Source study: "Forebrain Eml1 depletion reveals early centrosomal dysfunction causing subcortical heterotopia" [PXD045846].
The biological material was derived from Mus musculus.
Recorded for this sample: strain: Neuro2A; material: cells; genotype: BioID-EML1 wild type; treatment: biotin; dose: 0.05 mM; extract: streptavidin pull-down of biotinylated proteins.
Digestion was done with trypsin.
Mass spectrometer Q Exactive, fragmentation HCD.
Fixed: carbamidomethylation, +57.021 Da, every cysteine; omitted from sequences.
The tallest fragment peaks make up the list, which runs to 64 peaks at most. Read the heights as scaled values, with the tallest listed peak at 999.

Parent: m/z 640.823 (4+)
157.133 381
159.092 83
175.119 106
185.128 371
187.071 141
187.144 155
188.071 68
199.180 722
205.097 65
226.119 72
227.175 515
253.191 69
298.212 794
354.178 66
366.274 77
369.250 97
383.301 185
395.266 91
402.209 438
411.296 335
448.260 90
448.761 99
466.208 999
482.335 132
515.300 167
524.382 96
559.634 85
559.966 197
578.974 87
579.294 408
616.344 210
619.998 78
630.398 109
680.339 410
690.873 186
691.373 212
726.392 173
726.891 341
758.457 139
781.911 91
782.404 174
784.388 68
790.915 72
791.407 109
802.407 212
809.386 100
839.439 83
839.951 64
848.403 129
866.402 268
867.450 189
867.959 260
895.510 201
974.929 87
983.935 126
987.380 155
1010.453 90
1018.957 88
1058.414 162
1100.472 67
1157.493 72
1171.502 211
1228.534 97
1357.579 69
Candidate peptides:
* LIALLAN(deam)GEFHSGEQLGETLGM(ox)SR, fairly high
* LIALLANGEFHSGEQ(deam)LGETLGM(ox)SR, very low
Too few site-determining ions to place the modification firmly.
Mods: deamidation on N7 and oxidation on M22; Formula: C110H178N30O38S; Theoretical neutral mass: 2559.2639 Da; Matched intensity: 66%; Cleavages seen: 12 of 23; Protein match: Bifunctional ligase/repressor BirA (birA, P06709); Protein positions: 10-33; Order not fixed by the main ion series: A6-Q15, M22-S23
Assigned peaks (first sequence): [(157.133, "int. IA-CO"), (175.119, "y1+"), (185.128, "int. IA"), (187.071, "int. AN(deam)"), (199.180, "a2+"), (205.097, "y3++"), (227.175, "b2+"), (298.212, "b3+"), (369.250, "int. ALLA"), (383.301, "a4+"), (402.209, "y4-CH4SO+"), (411.296, "b4+"), (466.208, "y4+"), (524.382, "b5+"), (579.294, "y5+"), (616.344, "y6-CH4SO+"), (680.339, "y6+"), (782.404, "b15-H2O++"), (791.407, "b15++"), (802.407, "y8-CH4SO+"), (809.386, "y7+"), (839.439, "b16-NH3++"), (848.403, "y8-H2O+"), (866.402, "y8+"), (867.450, "b17-H2O++"), (867.959, "b17-H2O++ M+1"), (974.929, "y18-NH3++"), (1010.453, "y19-NH3++"), (1018.957, "y19++")]